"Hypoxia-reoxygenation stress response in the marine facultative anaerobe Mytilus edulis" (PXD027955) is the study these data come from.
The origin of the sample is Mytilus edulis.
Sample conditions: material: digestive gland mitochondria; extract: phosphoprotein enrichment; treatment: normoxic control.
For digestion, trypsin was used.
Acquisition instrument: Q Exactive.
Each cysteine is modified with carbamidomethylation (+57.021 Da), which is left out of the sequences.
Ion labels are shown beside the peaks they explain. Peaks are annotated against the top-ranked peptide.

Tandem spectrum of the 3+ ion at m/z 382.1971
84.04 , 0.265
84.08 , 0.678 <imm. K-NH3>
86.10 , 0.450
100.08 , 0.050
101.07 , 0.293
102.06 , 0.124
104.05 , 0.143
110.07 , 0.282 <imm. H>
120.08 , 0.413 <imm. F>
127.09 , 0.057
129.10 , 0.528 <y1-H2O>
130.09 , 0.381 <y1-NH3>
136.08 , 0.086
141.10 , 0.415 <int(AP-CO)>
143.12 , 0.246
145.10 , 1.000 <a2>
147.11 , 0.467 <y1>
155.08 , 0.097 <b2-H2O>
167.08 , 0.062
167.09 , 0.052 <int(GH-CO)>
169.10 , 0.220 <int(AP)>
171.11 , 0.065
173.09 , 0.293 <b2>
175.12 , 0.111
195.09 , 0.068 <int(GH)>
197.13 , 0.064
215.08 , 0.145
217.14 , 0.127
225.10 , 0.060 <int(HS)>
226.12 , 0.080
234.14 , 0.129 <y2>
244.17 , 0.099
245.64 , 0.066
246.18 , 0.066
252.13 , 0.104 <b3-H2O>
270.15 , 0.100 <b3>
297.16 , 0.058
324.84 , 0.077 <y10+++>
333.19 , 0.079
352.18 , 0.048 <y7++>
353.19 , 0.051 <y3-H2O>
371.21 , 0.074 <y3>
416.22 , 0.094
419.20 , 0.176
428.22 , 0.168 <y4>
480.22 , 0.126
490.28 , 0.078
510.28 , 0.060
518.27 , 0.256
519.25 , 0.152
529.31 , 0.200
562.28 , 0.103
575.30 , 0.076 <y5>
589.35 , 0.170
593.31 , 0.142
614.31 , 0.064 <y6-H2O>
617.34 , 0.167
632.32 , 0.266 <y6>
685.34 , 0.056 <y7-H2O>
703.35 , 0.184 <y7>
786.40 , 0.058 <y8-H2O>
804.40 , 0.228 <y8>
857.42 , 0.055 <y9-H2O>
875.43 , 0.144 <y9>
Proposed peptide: TAPATAGFGHSK
Conf.: secure
Modifications: none | Molecular formula: C50H77N15O16 | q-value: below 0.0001 | From protein: Tyrosine-protein kinase (MEDL_55838, A0A8S3UN54) | Position in protein: 457-468 | Measured neutral mass: 1143.569 Da | Stretches of unproven order: T1-A2